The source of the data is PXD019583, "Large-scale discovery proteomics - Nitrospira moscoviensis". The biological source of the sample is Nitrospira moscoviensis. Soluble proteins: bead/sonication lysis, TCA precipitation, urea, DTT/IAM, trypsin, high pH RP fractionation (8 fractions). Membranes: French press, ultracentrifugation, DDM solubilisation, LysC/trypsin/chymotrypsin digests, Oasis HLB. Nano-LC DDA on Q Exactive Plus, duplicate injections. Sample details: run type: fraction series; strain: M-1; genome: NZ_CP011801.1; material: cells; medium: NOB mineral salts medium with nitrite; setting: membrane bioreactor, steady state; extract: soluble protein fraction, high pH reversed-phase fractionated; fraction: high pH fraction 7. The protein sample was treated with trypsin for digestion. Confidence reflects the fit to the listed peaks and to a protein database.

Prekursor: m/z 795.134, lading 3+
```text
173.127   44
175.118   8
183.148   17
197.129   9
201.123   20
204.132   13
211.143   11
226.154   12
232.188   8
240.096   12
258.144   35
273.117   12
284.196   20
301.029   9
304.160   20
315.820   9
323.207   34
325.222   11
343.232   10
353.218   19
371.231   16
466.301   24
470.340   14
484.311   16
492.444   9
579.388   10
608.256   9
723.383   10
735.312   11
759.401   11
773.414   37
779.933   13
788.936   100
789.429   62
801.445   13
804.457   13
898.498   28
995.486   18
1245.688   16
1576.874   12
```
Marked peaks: 788.936 -> y16(2+) | 173.127 -> a2 | 773.414 -> y8 | 258.144 -> b3 | 323.207 -> int(PPK) | 466.301 -> b5-H2O | 201.123 -> b2 | 284.196 -> int(GIL) | 353.218 -> b4-H2O | 183.148 -> int(IP-CO) | 484.311 -> b5 | 371.231 -> b4 | 204.132 -> y2 | 779.933 -> y16-H2O(2+) | 226.154 -> int(PK) | 1576.874 -> y16 | 211.143 -> int(IP) | 343.232 -> a4 | 579.388 -> b6-H2O
Peptide: TVGILIPLPPKPAEALPTAATQGK (90%)
Formula: C110H187N27O31; Calculated mass: 2382.3886 Da; Intensity explained: 60%; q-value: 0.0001; Protein's organism: Nitrospira moscoviensis; Measured neutral mass: 2382.380 Da